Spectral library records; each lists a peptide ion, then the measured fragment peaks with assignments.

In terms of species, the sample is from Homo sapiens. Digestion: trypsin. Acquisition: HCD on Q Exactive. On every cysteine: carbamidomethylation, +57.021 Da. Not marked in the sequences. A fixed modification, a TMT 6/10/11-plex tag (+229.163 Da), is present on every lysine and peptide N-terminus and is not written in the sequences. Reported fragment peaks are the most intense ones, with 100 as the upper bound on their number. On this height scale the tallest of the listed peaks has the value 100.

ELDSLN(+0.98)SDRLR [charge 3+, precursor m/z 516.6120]
136.08 8
157.06 2
157.11 3 y1-18
158.09 9 y1-17
172.06 6
173.13 17 internal SL-28
173.15 2
174.07 3
175.07 3 internal DS-28
175.12 51 y1
183.15 7
187.07 2
188.16 3
201.09 3
201.12 7 internal SL
203.07 4 internal DS
205.09 3
222.66 50 y3^2
229.12 7 internal LD
230.17 46 whole tag
248.18 8
255.11 3
265.15 6
271.18 3 y2-17
280.17 8 y4^2
288.20 18 y2
306.17 3
314.68 7 y5-18^2
315.26 3
323.68 92 y5^2
329.67 3
331.22 10 a1
343.25 12
359.17 6 internal SDR
359.21 37 b1
376.28 18
381.20 7 y6^2
402.29 3
410.25 3
412.28 3
427.28 15 y3-17
430.29 23
432.25 6
437.74 2 y7^2
444.30 15 y3
457.17 3
464.32 6
464.81 12
466.59 6
472.25 2 y8-18^2
472.30 20 b2
473.32 3
473.82 5
481.26 45 y8^2
489.32 3
489.36 6
490.26 6
495.27 35
502.28 3
505.32 3
506.32 3
508.33 2
510.61 8 parent-18^3
542.30 14 y4-17
542.80 7
545.33 2
571.29 3
586.33 16
587.32 100 b3
595.31 9 y10^2
600.33 3
611.32 5
628.35 3 y5-18
629.34 22 y5-17
630.82 7 b9^2
646.36 13 y5
655.35 8
656.35 13 b4-18
673.36 6
674.36 51 b4
687.35 3
695.35 6
695.85 9
697.35 6
697.86 7
701.36 11
719.37 2
726.35 3
744.36 31 y6-17
759.45 3 a5
787.44 3 b5
826.49 3
827.37 3
857.45 3 y7-17
877.54 8
901.47 2
902.46 22 b6
944.48 3 y8-17
961.50 2 y8
1059.51 8 y9-17
Estimated probability: 0.99

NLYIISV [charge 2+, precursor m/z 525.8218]
136.08 14 immonium Y
159.11 13
173.13 2 internal IS-28
187.11 3 y2-18
201.12 4 internal IS
205.12 22 y2
230.17 6 whole tag
316.22 3 a1
343.21 1
344.21 27 b1
429.30 18 a2
456.29 1
456.32 1
457.30 67 b2
576.37 1
592.37 18 a3
603.33 2 b3-17
619.36 3
620.36 100 b3
705.45 9 a4
732.45 2
733.44 33 b4
818.53 1 a5
846.53 2 b5
915.55 1 b6-18
962.03 1
1079.88 1
1080.23 1
1080.56 1
Estimated probability: 0.95

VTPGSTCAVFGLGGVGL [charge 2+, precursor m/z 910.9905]
120.08 34 immonium F
120.08 3
120.77 3
121.98 3
132.10 3 y1
133.04 4 immonium C(cam)
136.08 4
139.94 3
140.12 3
141.72 4
143.12 7
147.59 3
171.11 6 y2-18
175.12 5
181.41 3
183.11 4
186.12 5
189.12 11 y2
197.13 4
198.08 10
205.10 7
214.12 4 internal GGV
222.68 4
228.14 6 internal GLG
230.17 45 whole tag
242.11 5 internal PGS
248.18 8
256.13 6 internal TPG
263.76 4
282.18 6
285.16 6 internal GLGG
289.19 4
295.30 6
299.21 5
301.24 9 a1
313.97 4
322.20 4
329.24 22 b1
333.12 5 internal TCA
336.20 5
343.25 5
356.23 18
368.71 18
376.28 21
377.23 6
377.72 20
382.78 5
384.22 8
388.61 5
401.44 5
403.22 6
404.23 6
412.23 100
421.24 11
430.29 66 b2
431.55 5
447.74 11
456.34 8
456.75 63
457.73 22
466.74 7
487.82 8
502.26 37
553.21 5
584.36 25 b4
613.88 6
624.43 19
645.09 6
671.39 11 b5
754.43 11 b6-18
772.44 22 b6
841.46 18
885.56 8
906.61 6
932.47 38 b7
1003.51 84 b8
1074.58 18 a9
1102.58 72 b9
1249.64 22 b10
1284.58 7
1505.16 7
1600.79 7
Estimated probability: 0.99

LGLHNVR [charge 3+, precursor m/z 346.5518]
120.08 2
142.10 2
143.12 1
158.09 7 y1-17
161.14 1
166.06 1
169.10 1
175.11 1
175.12 26 y1
176.16 1
186.12 13 internal NV-28
186.15 1
188.16 2
207.09 1
214.12 6 internal NV
229.19 1
230.17 35 whole tag
248.18 11
252.11 7 internal HN
254.64 2 y4-17^2
257.16 3 y2-17
263.15 18 y4^2
267.15 1
274.19 16 y2
284.17 2
294.14 2
315.26 13 a1
323.22 1
325.71 5 b4^2
326.18 2
331.22 2
333.17 1
340.88 1 parent-17^3
342.25 1
343.25 27 b1
351.18 2 internal HNV
353.19 2
354.18 5
356.29 1
359.21 1
371.20 13 y3-17
372.28 7 a2
376.28 4
382.74 5 b5^2
388.23 47 y3
388.27 1
399.20 2
399.27 2
400.28 100 b2
400.30 2
485.37 37 a3
508.26 3 y4-17
513.36 37 b3
525.29 16 y4
530.33 1
695.40 5 y6
818.14 1
Estimated probability: 0.99

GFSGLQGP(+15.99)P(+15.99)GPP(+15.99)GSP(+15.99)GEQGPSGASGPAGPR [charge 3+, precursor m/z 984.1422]
143.08 12 internal GP(+15.99)-28
155.08 6 internal GP
171.08 29 internal GP(+15.99)
175.12 7 y1
227.10 9 internal P(+15.99)P(+15.99)
230.17 12 whole tag
240.10 7 internal EQ-18
242.11 3 internal GPS
255.14 4 y2-17
258.11 10 internal EQ
266.11 3
268.13 12 internal P(+15.99)GP
272.12 3
272.17 8 y2
284.12 20 internal GP(+15.99)P(+15.99)
285.16 3
287.19 14 b1
300.12 27 internal P(+15.99)GE
312.17 9 y3-17
317.15 6
325.15 4 internal GPP(+15.99)G
327.17 11
329.19 16 y3
337.15 8
341.15 6 internal GP(+15.99)P(+15.99)G
355.16 18 internal PP(+15.99)GS
381.18 4 internal P(+15.99)P(+15.99)GP
392.16 3
406.27 11 a2
410.17 6
412.18 3 internal QGP(+15.99)P(+15.99)
428.18 10 internal P(+15.99)GEQ
434.26 13 b2
438.20 3 internal P(+15.99)GPP(+15.99)G
438.74 3
477.24 7 y11^2
480.25 3 y5-17
486.26 3
497.28 14 y5
521.29 19 b3
525.23 4 internal P(+15.99)GPP(+15.99)GS
550.32 3 a4
551.25 3 internal P(+15.99)P(+15.99)GPP(+15.99)G
551.79 3
554.31 22 y6
560.30 10 b4-18
571.29 3
578.31 62 b4
610.28 6
620.27 4
624.31 4 y7-17
638.28 12
641.34 34 y7
663.40 45 a5
677.28 3
691.40 64 b5
695.30 3
708.42 18
710.83 3 y16-17^2
712.37 15 y8
719.34 3 y16^2
719.84 3 y16^2 iso1
769.40 27 y9
782.33 3
791.46 25 a6
801.44 3 b6-18
819.38 4
819.46 100 b6
848.48 3 a7
856.43 13 y10
858.46 3 b7-18
875.47 3
876.48 81 b7
896.42 11 y20^2
896.92 29
953.48 41 y11
971.52 7 b8-18
989.52 8 b8
992.48 3 y12-18
1010.50 72 y12
1037.98 3 y23^2
1038.47 10
1121.54 14 y13-17
1131.60 12 a10
1138.56 19 y13
1142.58 7
1159.59 42 b10
1324.63 8 y15
1420.65 4 y16-17
1437.67 54 y16
1438.67 67 y16 iso1
1485.75 4 a14
1513.75 12 b14
1524.70 3 y17
1581.73 9 y18
1694.77 17 y19
1791.82 3 y20
1848.86 3 y21
2584.97 3
2835.43 15
Estimated probability: 0.90